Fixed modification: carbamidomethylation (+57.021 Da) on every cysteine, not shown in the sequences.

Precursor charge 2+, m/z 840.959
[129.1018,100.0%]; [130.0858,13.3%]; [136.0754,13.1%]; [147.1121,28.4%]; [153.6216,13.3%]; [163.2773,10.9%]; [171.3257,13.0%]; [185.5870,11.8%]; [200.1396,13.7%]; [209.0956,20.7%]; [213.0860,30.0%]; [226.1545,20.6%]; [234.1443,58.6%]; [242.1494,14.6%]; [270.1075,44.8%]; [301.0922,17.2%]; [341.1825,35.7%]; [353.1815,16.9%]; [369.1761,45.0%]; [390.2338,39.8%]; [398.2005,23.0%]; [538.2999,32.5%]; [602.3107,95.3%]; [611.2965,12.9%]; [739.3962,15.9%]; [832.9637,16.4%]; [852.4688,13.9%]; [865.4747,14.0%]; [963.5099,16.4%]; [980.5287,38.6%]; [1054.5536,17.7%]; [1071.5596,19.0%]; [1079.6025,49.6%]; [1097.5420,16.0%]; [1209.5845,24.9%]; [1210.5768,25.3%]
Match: KPGDVIEIQVPDGVSK - 99%
Elemental formula: C74H125N19O25; Cleavages seen: 10 of 15; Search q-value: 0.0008; Observed mass: 1679.903 Da
What each peak is:
m/z 129.1018: y1-H2O+
m/z 602.3107: y6+
m/z 234.1443: y2+
m/z 1079.6025: b10+
m/z 369.1761: int PGDV
m/z 270.1075: int PGD
m/z 390.2338: y4+
m/z 980.5287: b9+
m/z 213.0860: int PD
m/z 147.1121: y1+
m/z 398.2005: b4+
m/z 226.1545: b2+
m/z 1071.5596: y10+
m/z 1054.5536: y10-NH3+
m/z 963.5099: b9-NH3+
m/z 739.3962: b7+
m/z 242.1494: int IQ
m/z 852.4688: b8+
m/z 130.0858: y1-NH3+
m/z 611.2965: int PGDVIE

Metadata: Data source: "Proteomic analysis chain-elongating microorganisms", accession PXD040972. The sample: organism: Clostridium kluyveri-dominated enrichment culture; material: cell pellet; medium: mineral medium. The proteins had been digested by trypsin. The fragmentation method was HCD, and the measurements were made on Q Exactive.